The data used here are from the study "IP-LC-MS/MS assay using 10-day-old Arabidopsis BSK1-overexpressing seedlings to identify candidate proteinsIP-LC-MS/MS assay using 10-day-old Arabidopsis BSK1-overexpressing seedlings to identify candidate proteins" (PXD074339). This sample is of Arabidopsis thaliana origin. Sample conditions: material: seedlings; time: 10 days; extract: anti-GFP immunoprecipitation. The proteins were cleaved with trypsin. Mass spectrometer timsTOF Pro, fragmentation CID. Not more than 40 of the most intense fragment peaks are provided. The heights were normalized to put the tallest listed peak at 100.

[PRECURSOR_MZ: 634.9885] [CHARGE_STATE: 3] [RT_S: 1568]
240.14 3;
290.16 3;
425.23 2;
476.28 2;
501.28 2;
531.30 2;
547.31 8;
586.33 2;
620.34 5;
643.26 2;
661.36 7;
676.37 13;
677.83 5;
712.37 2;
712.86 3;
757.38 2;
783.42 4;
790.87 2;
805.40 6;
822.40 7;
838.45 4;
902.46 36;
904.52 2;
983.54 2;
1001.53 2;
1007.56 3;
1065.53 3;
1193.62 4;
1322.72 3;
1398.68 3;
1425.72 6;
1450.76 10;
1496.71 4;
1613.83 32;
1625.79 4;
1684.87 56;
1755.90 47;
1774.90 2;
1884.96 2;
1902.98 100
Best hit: FAAYEKKYPEEASELK, very strong
Mods: none | Elemental formula: C88H131N19O28 | Precursor mass error: +1.4 ppm | Explained intensity: 87% | Backbone bonds with an ion: 13 of 15 | Residues whose order the peaks leave open: S13-E14, L15-K16
Peak assignments:
- b3, 290.16
- y4, 476.28
- y5, 547.31
- int PEEASE, 643.26
- y11(2+), 661.36
- y6, 676.37
- y7, 805.40
- b14(2+), 822.40
- b7, 838.45
- y8, 902.46
- b8, 1001.53
- y9, 1065.53
- y10, 1193.62
- y12, 1450.76
- b13-18, 1496.71
- y13, 1613.83
- b14-18, 1625.79
- y14, 1684.87
- y15, 1755.90
- prec, 1902.98